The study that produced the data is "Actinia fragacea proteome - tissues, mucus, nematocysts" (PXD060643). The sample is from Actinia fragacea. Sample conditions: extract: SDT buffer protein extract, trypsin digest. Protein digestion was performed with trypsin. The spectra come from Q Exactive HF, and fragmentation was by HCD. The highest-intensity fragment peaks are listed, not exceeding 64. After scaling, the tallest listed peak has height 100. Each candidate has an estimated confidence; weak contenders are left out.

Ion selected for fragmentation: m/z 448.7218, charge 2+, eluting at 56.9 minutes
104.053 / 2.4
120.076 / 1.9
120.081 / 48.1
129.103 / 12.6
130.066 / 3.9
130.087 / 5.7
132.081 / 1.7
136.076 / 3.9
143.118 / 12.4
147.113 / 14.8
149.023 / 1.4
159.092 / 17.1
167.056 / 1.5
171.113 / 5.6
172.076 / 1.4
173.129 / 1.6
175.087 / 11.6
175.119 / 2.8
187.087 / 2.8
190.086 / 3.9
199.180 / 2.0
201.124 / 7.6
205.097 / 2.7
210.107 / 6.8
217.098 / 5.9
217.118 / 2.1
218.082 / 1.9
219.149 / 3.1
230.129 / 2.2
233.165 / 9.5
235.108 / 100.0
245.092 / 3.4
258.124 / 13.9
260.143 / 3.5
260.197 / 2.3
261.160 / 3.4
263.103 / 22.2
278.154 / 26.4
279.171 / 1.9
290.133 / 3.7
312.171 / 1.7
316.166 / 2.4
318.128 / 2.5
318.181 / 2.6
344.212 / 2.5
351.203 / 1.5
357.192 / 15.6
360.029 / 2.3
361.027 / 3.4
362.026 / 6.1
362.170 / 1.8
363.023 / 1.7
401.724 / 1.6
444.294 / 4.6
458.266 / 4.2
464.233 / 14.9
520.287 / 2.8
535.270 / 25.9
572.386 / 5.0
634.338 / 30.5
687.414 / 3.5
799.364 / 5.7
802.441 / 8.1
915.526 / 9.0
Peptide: DFVAWMK
How sure: 99%
Calculated monoisotopic mass: 895.4262 Da
Precursor mass error: +3.2 ppm
Bond coverage: 5 of 6
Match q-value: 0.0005
Protein: Nesprin-1-like (LOC116308019, A0A6P8J3K3)
Residues: 6922-6928
Neutral mass: 895.429 Da
Order not shown by the fragments: D1-F2
What each peak is: y1 at 147.11; y2 at 278.15; y3 at 464.23; y4 at 535.27; y5 at 634.34; b2 at 263.10; b3 at 362.17; y1-H2O at 129.10; y1-NH3 at 130.09; y2-H2O at 260.14; b2-H2O at 245.09; a2 at 235.11; internal-AW-CO at 230.13; internal-AW at 258.12; internal-WM-CO at 290.13; internal-WM at 318.13; internal-VAW at 357.19; M immonium at 104.05; F immonium at 120.08; W immonium at 159.09
Probably mixed in: GLFIIDDKGVLR/3 at m/z 449.27, with b2 at 171.11; y1 at 175.12; b3 at 318.18; y4 at 444.29; y5 at 572.39; y6 at 687.41; y7 at 802.44; y8 at 915.53